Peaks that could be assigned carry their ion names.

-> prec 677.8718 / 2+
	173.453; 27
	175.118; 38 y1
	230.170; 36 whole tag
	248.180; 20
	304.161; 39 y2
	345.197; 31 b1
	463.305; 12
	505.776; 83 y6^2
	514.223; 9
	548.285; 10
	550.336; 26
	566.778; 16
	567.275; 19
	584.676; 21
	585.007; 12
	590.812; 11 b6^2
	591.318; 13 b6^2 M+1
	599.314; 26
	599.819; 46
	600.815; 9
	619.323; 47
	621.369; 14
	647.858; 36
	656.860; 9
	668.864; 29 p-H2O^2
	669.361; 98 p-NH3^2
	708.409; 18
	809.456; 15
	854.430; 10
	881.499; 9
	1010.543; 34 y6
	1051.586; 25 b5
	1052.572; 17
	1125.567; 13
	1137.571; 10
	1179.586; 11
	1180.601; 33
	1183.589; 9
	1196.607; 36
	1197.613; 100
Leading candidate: (tmt)-DYGK(tmt)EER - 0.55
Precursor neutral mass: 1353.729 Da

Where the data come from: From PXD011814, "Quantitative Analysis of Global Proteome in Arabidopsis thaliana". Sample organism: Arabidopsis thaliana. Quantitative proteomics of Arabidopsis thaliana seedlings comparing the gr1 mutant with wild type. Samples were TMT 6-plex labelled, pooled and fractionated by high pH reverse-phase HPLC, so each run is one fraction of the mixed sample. Conditions of this sample: material: seedling. Proteins were cut into peptides with trypsin. MS instrument: Q Exactive | fragmentation: HCD.